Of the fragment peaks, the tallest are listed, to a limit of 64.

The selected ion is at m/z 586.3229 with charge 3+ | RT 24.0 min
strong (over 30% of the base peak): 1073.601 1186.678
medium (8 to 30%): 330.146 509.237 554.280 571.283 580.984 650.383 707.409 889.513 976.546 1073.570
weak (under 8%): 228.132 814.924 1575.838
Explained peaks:
b6 571.283
y14(2+) 650.383
y15(2+) 707.409
y10 889.513
y11 976.546
y12 1073.601
y13 1186.678
Possible peptides:
  GASQNIIPSSTGAAKAVGK - fairly high
Error: -0.6 ppm; Protein's organism: Escherichia coli; Observed mass: 1755.947 Da; Order not shown by the fragments: G1-Q4, S10-K19

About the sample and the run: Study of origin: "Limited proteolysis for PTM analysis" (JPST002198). Protein digestion was performed with trypsin. Tandem mass spectra were obtained on TripleTOF 5600.